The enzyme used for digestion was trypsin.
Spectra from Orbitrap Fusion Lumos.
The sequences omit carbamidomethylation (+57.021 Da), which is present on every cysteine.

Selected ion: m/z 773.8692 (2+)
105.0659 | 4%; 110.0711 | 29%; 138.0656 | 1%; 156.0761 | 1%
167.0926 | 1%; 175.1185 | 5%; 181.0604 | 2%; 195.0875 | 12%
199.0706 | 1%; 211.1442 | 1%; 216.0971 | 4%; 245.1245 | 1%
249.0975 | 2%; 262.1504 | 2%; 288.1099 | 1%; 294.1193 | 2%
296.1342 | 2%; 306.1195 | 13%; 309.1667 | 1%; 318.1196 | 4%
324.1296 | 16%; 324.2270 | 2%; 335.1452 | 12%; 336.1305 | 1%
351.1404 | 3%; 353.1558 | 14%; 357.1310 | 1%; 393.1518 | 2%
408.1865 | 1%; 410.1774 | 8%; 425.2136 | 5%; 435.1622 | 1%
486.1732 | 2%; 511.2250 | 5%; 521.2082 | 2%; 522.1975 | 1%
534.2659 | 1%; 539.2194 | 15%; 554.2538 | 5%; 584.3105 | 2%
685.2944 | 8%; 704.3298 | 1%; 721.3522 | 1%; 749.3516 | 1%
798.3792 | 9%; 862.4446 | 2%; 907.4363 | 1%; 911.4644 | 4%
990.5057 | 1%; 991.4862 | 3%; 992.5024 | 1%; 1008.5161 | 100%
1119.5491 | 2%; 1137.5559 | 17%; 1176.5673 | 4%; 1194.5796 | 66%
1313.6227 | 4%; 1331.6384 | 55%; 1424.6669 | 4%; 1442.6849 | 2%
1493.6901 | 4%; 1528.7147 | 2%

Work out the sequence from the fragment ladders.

The precursor's neutral mass is 1545.724 Da, given m/z 773.8692 and charge 2+.

y series | from C-terminus | start H2O + H+ (19.018):
y1 175.1185: +156.1007 = R
y2 262.1504: +87.0319 = S
y3 425.2136: +163.0632 = Y
y4 554.2538: +129.0402 = E
y5 685.2944: +131.0406 = M
y6 798.3792: +113.0848 = L/I
y7 911.4644: +113.0852 = L/I
y8 1008.5161: +97.0517 = P
y9 1137.5559: +129.0398 = E
y10 1194.5796: +57.0237 = G
y11 1331.6384: +137.0588 = H
How far from the last y ion to MH+? 215.09 = possibly N + T, or Q + S (order not shown)

b fragments, read from the N-terminus, starting with one proton (1.007):
b2 216.0971: +215.0898 = possibly N + T, or Q + S (order not shown)
b3 353.1558: +137.0587 = H
b4 410.1774: +57.0216 = G
b5 539.2194: +129.0420 = E
b7 749.3516: +210.1322 = possibly L/I + P (order not shown)
b8 862.4446: +113.0930 = L/I

Sequence with mass gaps: <gap 215.0898>HGEPLLMEYSR. I and L are not distinguished.

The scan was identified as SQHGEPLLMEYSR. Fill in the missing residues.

- SQ: calculated 215.091, observed 215.0898
Calculated mass 1545.725 Da; observed 1545.724 Da.

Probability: 0.99
Assigned peaks:
1008.5161  y(8)
1194.5796  y(10)
1331.6384  y(11)
110.0711  imm H
1137.5559  y(9)
324.1296  internal HGE
539.2194  b(5)
353.1558  b(3)
306.1195  internal HGE-H2O
335.1452  b(3)-H2O
195.0875  internal HG
798.3792  y(6)
685.2944  y(5)
410.1774  b(4)
425.2136  y(3)
554.2538  y(4)
511.2250  a(5)
175.1185  y(1)
1176.5673  y(10)-H2O
911.4644  y(7)
216.0971  b(2)
1313.6227  y(11)-H2O
991.4862  y(8)-NH3
324.2270  internal PLL
521.2082  b(5)-H2O
262.1504  y(2)
393.1518  b(4)-NH3
584.3105  internal PLLME
1119.5491  y(9)-H2O
862.4446  b(8)
408.1865  y(3)-NH3
721.3522  y(12)-H2O²⁺
245.1245  y(2)-NH3
990.5057  y(8)-H2O
522.1975  b(5)-NH3
336.1305  b(3)-NH3
167.0926  internal HG-CO
211.1442  internal PL
749.3516  b(7)
199.0706  b(2)-NH3